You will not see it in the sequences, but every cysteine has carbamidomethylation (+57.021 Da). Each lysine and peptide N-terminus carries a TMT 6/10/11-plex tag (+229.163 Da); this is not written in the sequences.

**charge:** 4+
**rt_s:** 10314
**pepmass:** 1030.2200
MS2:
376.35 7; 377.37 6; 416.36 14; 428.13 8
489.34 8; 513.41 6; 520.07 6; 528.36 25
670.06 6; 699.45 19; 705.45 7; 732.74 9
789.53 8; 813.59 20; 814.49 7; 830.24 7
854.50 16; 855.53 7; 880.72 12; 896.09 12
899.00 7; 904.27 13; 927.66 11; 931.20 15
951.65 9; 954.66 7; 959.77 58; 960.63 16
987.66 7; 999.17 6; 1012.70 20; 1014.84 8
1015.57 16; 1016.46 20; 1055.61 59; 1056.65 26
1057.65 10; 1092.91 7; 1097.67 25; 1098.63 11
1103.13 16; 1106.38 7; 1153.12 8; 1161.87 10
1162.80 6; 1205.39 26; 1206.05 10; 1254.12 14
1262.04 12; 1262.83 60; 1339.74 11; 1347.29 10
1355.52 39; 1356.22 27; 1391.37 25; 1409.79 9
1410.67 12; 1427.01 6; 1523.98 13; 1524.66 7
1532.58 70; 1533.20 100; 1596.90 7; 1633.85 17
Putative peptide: DAPWNNQPDAAWNSQFEGPWNSQHEQPPWGGGQR
Chance of being right: 0.90
Formula: C180[13C]4H250N53[15N]O56 | Calculated mass: 4116.8479 Da | Intensity explained: 46% | Bonds covered: 14 of 33 | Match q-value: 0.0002 | Protein: Calcium homeostasis endoplasmic reticulum protein (CHERP, Q8IWX8) | Protein positions: 477-510 | Precursor neutral mass: 4116.851 Da
Explained peaks: 416.36 -> b(2); 513.41 -> b(3); 528.36 -> b(7)^2; 670.06 -> b(10)^2; 699.45 -> b(4); 705.45 -> b(11)^2; 789.53 -> y(14)^2; 813.59 -> b(5); 814.49 -> b(5) 13C; 854.50 -> y(8); 855.53 -> y(8) 13C; 899.00 -> b(14)^2; 927.66 -> b(6) or y(24)^3; 931.20 -> y(16)^2; 959.77 -> y(17)^2; 1055.61 -> b(7); 1056.65 -> b(7) 13C; 1097.67 -> y(19)^2; 1161.87 -> y(20)^2; 1205.39 -> y(21)^2; 1262.04 -> y(22)^2 or b(20)-18^2; 1355.52 -> y(23)^2; 1409.79 -> b(11); 1532.58 -> y(27)^2

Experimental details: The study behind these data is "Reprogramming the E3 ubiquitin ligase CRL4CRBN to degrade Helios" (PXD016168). The sample analysed here came from Homo sapiens. The sample: run type: fraction series; strain: Jurkat; material: cells; health: T-cell acute lymphoblastic leukemia cell line; time: 4 hours; tmt channels: vehicle (DMSO) x3, ALV1 1 µM, ALV2 1 µM; fraction: 16. The digesting enzyme was trypsin. Setup: Orbitrap Fusion Lumos, CID. The fragment scans are low resolution (about ±0.5 m/z).